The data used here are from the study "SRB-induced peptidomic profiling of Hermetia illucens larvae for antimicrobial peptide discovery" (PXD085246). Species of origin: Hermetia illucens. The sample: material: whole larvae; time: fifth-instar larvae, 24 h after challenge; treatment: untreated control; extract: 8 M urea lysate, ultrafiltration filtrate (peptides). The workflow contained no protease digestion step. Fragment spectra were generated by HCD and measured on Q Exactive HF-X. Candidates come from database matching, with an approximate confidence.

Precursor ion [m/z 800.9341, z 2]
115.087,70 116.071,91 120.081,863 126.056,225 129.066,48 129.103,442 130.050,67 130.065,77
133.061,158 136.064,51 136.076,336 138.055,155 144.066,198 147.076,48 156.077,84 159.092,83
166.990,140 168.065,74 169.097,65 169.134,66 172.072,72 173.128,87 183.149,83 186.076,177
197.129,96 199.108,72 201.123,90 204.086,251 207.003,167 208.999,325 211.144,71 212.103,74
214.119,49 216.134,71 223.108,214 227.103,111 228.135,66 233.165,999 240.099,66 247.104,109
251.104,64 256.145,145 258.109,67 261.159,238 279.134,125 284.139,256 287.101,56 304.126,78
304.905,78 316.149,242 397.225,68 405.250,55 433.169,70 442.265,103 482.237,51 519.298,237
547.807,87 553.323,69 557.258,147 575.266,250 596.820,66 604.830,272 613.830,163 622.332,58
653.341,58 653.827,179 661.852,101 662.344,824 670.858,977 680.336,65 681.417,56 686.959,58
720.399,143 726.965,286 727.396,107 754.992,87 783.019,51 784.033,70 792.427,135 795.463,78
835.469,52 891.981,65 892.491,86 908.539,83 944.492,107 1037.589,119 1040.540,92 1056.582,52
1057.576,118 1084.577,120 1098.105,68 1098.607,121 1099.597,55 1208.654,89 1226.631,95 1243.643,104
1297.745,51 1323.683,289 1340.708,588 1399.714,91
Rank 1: FLPWIRKNLEGNN
Estimated confidence: confident, 99%
Close rivals: none found
PTMs: none | Formula: C74H113N21O19 | Error: +0.9 ppm | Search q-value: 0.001 | From protein: Peptidase S1 domain-containing protein (HERILL_LOCUS8880, A0A7R8US93) | Organism: Hermetia illucens | Measured neutral mass: 1599.854 Da
What each peak is: 133.061: y1; 247.104: y2; 304.126: y3; 433.169: y4; 944.492: y8; 1057.576: y9; 622.332: y10^2+; 1340.708: y11; 670.858: y11^2+; 727.396: y12^2+; 261.159: b2; 1297.745: b10; 287.101: y3-17; 1040.540: y9-17; 1226.631: y10-17; 1323.683: y11-17; 661.852: y11-18^2+; 662.344: y11-17^2+; 795.463: b6-18; 233.165: a2; 792.427: p-17^2+; 172.072: int. GN; 183.149: int. LP-28; 211.144: int. LP; 228.135: int. NL; 256.145: int. PW-28; 284.139: int. PW; 397.225: int. LPW; 553.323: int. PWIR; 681.417: int. PWIRK; 120.081: immonium F; 159.092: immonium W